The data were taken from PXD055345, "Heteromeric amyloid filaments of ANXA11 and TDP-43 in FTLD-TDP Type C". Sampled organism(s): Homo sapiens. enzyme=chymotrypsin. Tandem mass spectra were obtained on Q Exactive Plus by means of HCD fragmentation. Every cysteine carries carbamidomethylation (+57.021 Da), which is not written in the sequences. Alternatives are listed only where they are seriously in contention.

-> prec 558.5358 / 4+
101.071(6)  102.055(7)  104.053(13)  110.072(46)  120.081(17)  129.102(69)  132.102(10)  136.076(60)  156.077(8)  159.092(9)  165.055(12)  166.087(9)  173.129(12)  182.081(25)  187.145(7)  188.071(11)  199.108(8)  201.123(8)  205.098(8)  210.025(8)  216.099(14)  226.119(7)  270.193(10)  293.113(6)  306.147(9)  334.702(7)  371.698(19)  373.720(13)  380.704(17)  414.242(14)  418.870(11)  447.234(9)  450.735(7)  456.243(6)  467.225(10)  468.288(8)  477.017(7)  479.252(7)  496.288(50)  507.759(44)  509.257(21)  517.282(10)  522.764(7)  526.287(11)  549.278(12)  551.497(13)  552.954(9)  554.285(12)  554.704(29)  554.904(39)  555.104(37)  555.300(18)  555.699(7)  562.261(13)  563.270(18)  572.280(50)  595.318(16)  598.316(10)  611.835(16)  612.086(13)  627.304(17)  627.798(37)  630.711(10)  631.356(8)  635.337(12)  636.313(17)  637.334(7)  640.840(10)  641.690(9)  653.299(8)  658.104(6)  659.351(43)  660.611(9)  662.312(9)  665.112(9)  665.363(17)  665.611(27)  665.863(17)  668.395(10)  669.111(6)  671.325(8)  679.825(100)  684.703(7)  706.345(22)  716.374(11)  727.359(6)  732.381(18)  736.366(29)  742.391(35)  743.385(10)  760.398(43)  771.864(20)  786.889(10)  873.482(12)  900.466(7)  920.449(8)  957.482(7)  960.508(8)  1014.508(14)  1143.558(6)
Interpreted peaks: 182.081 is y1 +Y; 467.225 is y3 +RE; 595.318 is y4 +K; 199.108 is y4+++; 732.381 is y5 +H; 900.466 is y7 +PA; 450.735 is y7++; 957.482 is y8 +G; 479.252 is y8++; 1014.508 is y9 +G; 507.759 is y9++; 1143.558 is y10 +E; 572.280 is y10++; 636.313 is y11++ +Q; 679.825 is y12++ +S; 736.366 is y13++ +L; 786.889 is y14++ +T; 270.193 is b2 +RL; 496.288 is b4 +PE; 659.351 is b5 +Y; 760.398 is b6 +T; 380.704 is b6++; 873.482 is b7 +L; 960.508 is b8 +S; 293.113 is y2-H2O; 563.270 is y10-H2O++; 627.304 is y11-H2O++; 627.798 is y11-NH3++; 727.359 is y13-H2O++; 742.391 is b6-H2O; 371.698 is b6-H2O++; 706.345 is b13-NH3++; 631.356 is a5; 554.285 is p-NH3++++; 173.129 is internal LS-CO; 201.123 is internal LS; 216.099 is internal SQ; 226.119 is internal GPA; 414.242 is internal KRE; 101.071 is imm(Q); 102.055 is imm(E); 110.072 is imm(H); 136.076 is imm(Y)
Candidate: RLPEYTLSQEGGPAHKREY
Match probability: 99%
Alternatives: none
Monoisotopic mass: 2230.1131 Da
Mass error: +0.5 ppm
Bonds covered: 14 of 18
Source protein: Interferon-inducible double-stranded RNA-dependent protein kinase activator A (PRKRA, O75569)
Observed mass: 2230.114 Da
Order taken from the database: R1-L2, P3-E4, P13-A14, R17-E18